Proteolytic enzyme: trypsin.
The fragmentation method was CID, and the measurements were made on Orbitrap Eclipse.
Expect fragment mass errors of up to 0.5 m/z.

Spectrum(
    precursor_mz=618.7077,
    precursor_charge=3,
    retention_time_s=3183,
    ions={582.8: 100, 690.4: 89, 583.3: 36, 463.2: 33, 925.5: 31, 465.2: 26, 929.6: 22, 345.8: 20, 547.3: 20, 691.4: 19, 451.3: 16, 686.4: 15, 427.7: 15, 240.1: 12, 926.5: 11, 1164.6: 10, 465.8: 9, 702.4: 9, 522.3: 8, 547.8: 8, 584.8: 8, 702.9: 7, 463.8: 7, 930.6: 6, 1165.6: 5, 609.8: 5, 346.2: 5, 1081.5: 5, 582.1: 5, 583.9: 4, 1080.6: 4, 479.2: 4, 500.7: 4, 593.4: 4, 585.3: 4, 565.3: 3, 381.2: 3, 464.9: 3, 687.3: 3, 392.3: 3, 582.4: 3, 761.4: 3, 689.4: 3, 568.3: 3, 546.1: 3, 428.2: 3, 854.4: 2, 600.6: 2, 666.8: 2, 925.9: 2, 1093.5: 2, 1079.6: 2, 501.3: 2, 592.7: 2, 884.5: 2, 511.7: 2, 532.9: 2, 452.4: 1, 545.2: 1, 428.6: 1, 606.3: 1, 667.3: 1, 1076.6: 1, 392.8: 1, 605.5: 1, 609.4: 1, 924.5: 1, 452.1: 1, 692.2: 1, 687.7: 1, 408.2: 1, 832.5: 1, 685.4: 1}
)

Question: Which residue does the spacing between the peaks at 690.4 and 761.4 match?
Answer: Gap of 71.0 observed, consistent with residue mass 71.0 for alanine (A).

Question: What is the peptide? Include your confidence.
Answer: [TMTpro]-AAPAAPAAPAAPAAK[TMTpro] (confidence 99%)

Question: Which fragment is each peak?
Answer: 345.8: y4^2, 381.2: y5^2, 427.7: b7^2, 451.3: y1, 463.2: b8^2, 465.2: y7^2, 500.7: y8^2, 522.3: y2, 547.3: b10^2, 582.8: b11^2, 584.8: y10^2, 593.4: y3, 686.4: b5, 687.3: b5 isotope, 690.4: y4, 691.4: y4 isotope, 702.4: b14^2, 761.4: y5, 854.4: b7, 925.5: b8, 929.6: y7, 930.6: y7 isotope, 1164.6: b11, 1165.6: b11 isotope